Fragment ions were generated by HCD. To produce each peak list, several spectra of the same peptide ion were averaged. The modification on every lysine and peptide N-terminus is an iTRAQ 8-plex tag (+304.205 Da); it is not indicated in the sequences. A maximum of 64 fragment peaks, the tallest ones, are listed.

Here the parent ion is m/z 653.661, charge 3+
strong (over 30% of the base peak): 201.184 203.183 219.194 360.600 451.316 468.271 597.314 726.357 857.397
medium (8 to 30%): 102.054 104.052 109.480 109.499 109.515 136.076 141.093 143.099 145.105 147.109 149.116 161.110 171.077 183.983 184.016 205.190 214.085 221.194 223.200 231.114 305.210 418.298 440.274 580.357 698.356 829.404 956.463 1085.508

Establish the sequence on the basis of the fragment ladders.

The uncharged mass of the precursor at m/z 653.661 (3+) is 1957.961 Da.

b series, read from the N-terminus, starting from a proton (1.007):
b1 468.271: +467.264 = Y with the terminal +304.21
b2 597.314: +129.043 = E
b3 726.357: +129.043 = E
b4 857.397: +131.040 = M
b5 956.463: +99.066 = V
b6 1085.508: +129.045 = E
Taking water and the last b ion from MH+ leaves 855.45 = an unassigned stretch

Together the steps give YEEMVE[855.45], with each open stretch written as its mass.

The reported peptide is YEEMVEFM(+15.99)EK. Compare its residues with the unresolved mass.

Gap 855.45 -> FM(+15.99)EK(+304.21) (855.447)
Calculated mass 1957.963 Da; observed 1957.961 Da.

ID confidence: 0.99
Labelled peaks:
ion	m/z
y1	451.316
y2	580.357
b1	468.271
b2	597.314
b3	726.357
b4	857.397
b5	956.463
b6	1085.508
a1	440.274
a3	698.356
a4	829.404
imm(E)	102.054
imm(M)	104.052
imm(Y)	136.076
cleaved tag	305.210